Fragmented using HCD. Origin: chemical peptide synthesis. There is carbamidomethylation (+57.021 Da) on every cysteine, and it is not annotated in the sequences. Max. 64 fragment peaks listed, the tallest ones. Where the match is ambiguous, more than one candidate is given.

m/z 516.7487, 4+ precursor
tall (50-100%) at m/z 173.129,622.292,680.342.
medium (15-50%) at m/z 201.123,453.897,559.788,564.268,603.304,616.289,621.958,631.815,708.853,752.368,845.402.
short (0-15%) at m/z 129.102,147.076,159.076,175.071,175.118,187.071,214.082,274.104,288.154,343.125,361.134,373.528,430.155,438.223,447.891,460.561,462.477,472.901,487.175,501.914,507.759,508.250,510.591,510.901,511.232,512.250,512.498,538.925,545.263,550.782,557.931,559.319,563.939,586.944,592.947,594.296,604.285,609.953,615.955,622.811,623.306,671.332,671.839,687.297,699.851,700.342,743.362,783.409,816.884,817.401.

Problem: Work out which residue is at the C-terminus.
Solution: Arginine, symbol R.

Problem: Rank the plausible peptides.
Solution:
#1 SLSSGESGPGSPTHSHSLSPR (99%)

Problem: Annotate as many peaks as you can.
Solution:
internal SS-CO 147.076
internal GE-CO 159.076
a2 173.129
internal SS 175.071
y1 175.118
internal GE 187.071
b2 201.123
internal SGE 274.104
b3 288.154
internal SSGE 361.134
y10^3 373.528
y13^3 453.897
y14^3 472.901
y15^3 501.914
p-H2O^4 512.250
p-H2O^4+i 512.498
y10-H2O^2 550.782
y5 559.319
y10^2 559.788
y17^3 563.939
y17^3+i 564.268
y18^3 592.947
y11-H2O^2 594.296
y11^2 603.304
y19^3 621.958
y19^3+i 622.292
y12-H2O^2 622.811
y12-NH3^2 623.306
y12^2 631.815
y13-H2O^2 671.332
y13-H2O^2+i 671.839
y13^2 680.342
b8-H2O 687.297
y14-H2O^2 699.851
y14-NH3^2 700.342
y14^2 708.853
y15-H2O^2 743.362
y15^2 752.368
y7 783.409
y16^2 816.884
y17^2 845.402